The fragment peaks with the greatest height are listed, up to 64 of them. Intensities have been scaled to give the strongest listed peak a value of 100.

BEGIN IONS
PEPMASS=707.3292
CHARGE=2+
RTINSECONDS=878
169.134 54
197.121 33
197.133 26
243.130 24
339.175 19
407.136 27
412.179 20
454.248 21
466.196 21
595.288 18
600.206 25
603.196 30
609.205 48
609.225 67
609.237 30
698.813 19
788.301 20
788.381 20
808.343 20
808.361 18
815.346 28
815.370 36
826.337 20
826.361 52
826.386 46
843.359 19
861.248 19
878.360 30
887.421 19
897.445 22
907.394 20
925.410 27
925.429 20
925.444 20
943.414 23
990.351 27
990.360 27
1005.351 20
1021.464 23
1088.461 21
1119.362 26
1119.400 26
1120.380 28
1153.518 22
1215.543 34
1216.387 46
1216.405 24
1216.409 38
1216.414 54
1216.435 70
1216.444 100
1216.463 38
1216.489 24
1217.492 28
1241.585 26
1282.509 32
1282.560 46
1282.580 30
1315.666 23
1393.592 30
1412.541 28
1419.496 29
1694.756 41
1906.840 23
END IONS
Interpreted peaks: b8 at 826.361 | b9 +V at 925.429 | b11 +NN at 1153.518 | b12 +E at 1282.560 | b8-H2O at 808.343 | b10-H2O at 1021.464 | a2 at 169.134 | a9 at 897.445 | p-NH3(2+) at 698.813
Peptide call: VPAEGENEVNNEL (very likely, 90%)
Modifications: none; Chemical formula: C58H92N16O25; Error: +1.3 ppm; Matched intensity: 14%; Backbone bonds with an ion: 4 of 12; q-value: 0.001; Protein's organism: Homo sapiens; Neutral mass: 1412.644 Da

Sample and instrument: Taxonomy: Homo sapiens. Recorded for this sample: run type: fraction series; strain: IHW09031; material: HLA-homozygous B lymphoblastoid cells; medium: RPMI with 15% fetal bovine serum and sodium pyruvate; extract: HLA-DQ-bound peptides (SPVL3 antibody affinity eluate); fraction: RP-HPLC fraction 18. No digest: the peptides were measured without adding a protease. Source instrument: TripleTOF 5600.